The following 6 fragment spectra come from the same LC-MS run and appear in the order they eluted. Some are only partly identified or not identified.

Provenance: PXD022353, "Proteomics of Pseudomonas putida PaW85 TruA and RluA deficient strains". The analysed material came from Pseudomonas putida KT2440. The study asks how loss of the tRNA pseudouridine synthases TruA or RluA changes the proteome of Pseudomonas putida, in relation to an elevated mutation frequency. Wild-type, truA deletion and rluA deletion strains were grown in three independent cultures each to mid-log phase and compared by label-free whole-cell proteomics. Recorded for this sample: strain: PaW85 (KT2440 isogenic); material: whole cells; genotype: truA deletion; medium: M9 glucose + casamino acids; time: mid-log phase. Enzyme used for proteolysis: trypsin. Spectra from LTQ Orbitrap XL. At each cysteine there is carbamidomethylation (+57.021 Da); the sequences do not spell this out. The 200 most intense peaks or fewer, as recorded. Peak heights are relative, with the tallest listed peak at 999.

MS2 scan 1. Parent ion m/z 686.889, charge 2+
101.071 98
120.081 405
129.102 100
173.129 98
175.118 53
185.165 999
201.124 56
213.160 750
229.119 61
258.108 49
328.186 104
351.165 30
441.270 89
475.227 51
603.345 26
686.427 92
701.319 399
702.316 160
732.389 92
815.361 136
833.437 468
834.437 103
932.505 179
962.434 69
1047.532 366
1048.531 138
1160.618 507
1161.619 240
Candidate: LVLDVTENTQLK (confidence 99%)
From protein: Mannosyltransferase (PP_1780, Q88LZ6) | Order not fixed by the main ion series: L1-V2, N8-K12
Peak annotations:
101.071 → immonium Q
129.102 → y1-H2O
173.129 → VT-CO internal
185.165 → a2
201.124 → VT internal
213.160 → b2
229.119 → LD internal
328.186 → VLD internal
441.270 → b4
603.345 → y5
732.389 → y6
833.437 → y7
834.437 → y7 13C
932.505 → y8
1047.532 → y9
1048.531 → y9 13C
1160.618 → y10
1161.619 → y10 13C

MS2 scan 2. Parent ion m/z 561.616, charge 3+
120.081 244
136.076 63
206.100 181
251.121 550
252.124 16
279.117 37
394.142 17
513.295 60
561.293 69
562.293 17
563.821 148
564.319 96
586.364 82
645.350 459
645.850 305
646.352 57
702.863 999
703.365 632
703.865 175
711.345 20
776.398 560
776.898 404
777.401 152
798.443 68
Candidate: MFDYTARPDLLQGR (confidence 99%)
From protein: Oxidoreductase (yciK, Q88M12) | Order not fixed by the main ion series: A6-R7, P8-D9, L10-R14
Peak annotations:
120.081 → immonium F
136.076 → immonium Y
251.121 → a2
252.124 → a2 13C
279.117 → b2
394.142 → b3
513.295 → y9(2+)
563.821 → y10(2+)
564.319 → y10(2+) 13C
586.364 → y5
645.350 → y11(2+)
645.850 → y11(2+) 13C
646.352 → y11(2+) 13C2
702.863 → y12(2+)
703.365 → y12(2+) 13C
703.865 → y12(2+) 13C2
776.398 → y13(2+)
776.898 → y13(2+) 13C
777.401 → y13(2+) 13C2
798.443 → y7

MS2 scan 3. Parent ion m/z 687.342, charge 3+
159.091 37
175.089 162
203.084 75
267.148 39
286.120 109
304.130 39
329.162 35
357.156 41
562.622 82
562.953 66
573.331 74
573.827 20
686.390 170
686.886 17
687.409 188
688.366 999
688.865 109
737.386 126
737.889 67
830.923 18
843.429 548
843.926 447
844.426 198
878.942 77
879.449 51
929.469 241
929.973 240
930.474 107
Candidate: AMTAPDGMIRIPLNEESSK (confidence 60%)
Peak annotations:
175.089 → a2
203.084 → b2
286.120 → b3-H2O
304.130 → b3
357.156 → b4-H2O
737.386 → y13(2+)
737.889 → y13(2+) 13C
843.429 → y15(2+)
843.926 → y15(2+) 13C
844.426 → y15(2+) 13C2
878.942 → y16(2+)
879.449 → y16(2+) 13C
929.469 → y17(2+)
929.973 → y17(2+) 13C
930.474 → y17(2+) 13C2

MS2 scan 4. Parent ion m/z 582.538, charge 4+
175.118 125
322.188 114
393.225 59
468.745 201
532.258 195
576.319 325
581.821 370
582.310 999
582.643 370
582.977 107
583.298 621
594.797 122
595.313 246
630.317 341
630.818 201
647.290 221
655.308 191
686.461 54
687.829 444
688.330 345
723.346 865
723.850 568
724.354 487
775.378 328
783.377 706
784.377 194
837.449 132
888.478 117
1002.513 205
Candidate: ALHAFDQVADAWNLKDGNWR (confidence 99%)
From protein: Exopolyphosphatase (ppx, Q88CG5) | Order not fixed by the main ion series: A1-H3, F5-D6, G17-W19
Peak annotations:
175.118 → y1
322.188 → b3
393.225 → b4
532.258 → y4
594.797 → y9(2+)
630.317 → y10(2+)
630.818 → y10(2+) 13C
647.290 → y5
655.308 → b6
687.829 → y11(2+)
688.330 → y11(2+) 13C
723.346 → y12(2+)
723.850 → y12(2+) 13C
724.354 → y12(2+) 13C2
775.378 → y6
783.377 → b7
784.377 → b7 13C
888.478 → y7
1002.513 → y8

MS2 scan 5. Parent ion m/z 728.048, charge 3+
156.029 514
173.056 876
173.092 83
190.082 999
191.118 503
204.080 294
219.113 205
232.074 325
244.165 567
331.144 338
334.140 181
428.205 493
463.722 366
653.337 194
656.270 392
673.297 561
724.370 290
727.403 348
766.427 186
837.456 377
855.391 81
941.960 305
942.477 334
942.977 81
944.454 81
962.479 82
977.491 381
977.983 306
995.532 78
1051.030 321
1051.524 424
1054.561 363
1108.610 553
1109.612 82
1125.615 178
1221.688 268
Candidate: CAVDNLLSALAGERPVNLVNG (confidence 90%)
From protein: Phosphonate dehydrogenase (ptxD, Q88HI1) | Order not fixed by the main ion series: C1-A2, D4-L6, L7-A9, G12-V19, N20-G21
Peak annotations:
173.056 → y2-NH3
190.082 → y2
204.080 → a2
232.074 → b2
331.144 → b3
656.270 → b6-NH3
673.297 → b6
855.391 → b8-H2O
944.454 → b9
1054.561 → y10
1125.615 → y11

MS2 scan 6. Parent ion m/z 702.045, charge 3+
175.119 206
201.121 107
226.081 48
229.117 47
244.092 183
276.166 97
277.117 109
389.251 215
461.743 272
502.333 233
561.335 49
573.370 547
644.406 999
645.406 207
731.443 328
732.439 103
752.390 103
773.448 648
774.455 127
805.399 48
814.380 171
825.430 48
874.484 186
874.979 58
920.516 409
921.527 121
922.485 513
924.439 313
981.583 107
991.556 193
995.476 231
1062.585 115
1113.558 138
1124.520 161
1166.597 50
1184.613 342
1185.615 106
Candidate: ENLGDRFPLAAFEAALLTR (confidence 99%)
From protein: Toluene tolerance protein (PP_4937, Q88D90) | Order not fixed by the main ion series: E1-N2, G4-L9
Peak annotations:
175.119 → y1
226.081 → b2-H2O
244.092 → b2
276.166 → y2
277.117 → FE internal
389.251 → y3
502.333 → y4
573.370 → y5
644.406 → y6
645.406 → y6 13C
773.448 → y7
774.455 → y7 13C
814.380 → b7-H2O
874.484 → y16(2+)
874.979 → y16(2+) 13C
920.516 → y8
921.527 → y8 13C
991.556 → y9
1062.585 → y10
1113.558 → b10
1166.597 → b11-H2O
1184.613 → b11
1185.615 → b11 13C